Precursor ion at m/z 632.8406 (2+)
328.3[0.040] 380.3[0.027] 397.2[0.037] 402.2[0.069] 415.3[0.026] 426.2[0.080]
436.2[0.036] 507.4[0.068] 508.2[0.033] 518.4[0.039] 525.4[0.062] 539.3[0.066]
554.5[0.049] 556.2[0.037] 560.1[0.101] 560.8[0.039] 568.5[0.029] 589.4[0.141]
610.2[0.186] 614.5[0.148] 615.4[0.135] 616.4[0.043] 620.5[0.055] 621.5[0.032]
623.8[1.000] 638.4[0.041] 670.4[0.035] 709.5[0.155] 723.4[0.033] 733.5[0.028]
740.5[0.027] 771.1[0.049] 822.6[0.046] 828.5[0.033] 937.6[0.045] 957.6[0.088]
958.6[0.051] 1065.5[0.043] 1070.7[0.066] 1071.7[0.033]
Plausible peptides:
1. QAQDLALQQNK[+8.0142] (0.99)
Modifications: a heavy SILAC label on K11
Molecular formula: C46[13C]6H89N15[15N]2O19
Mass error: +0.3 ppm
Share of listed intensity explained: 56%
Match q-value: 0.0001
Taxon: Staphylococcus aureus
Measured neutral mass: 1263.667 Da
Annotated peaks:
| m/z | ion |
|---|---|
| 328.3 | b3+ |
| 380.3 | y3-NH3+ |
| 397.2 | y3+ |
| 415.3 | a4+ |
| 426.2 | b4-NH3+ |
| 507.4 | y4-H2O+ |
| 525.4 | y4+ |
| 539.3 | b5-NH3+ |
| 556.2 | b5+ |
| 560.1 | y10-H2O++ |
| 623.8 | p-H2O++ |
| 638.4 | y5+ |
| 709.5 | y6+ |
| 723.4 | b7-NH3+ |
| 740.5 | b7+ |
| 822.6 | y7+ |
| 937.6 | y8+ |

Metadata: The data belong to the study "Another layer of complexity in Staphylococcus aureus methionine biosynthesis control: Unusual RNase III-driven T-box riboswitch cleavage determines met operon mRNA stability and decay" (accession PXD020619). This sample is of Staphylococcus aureus subsp. aureus str. Newman origin. Proteins were subjected to digestion with trypsin. The method of fragmentation was CID. Fragment tolerance: 0.5 m/z.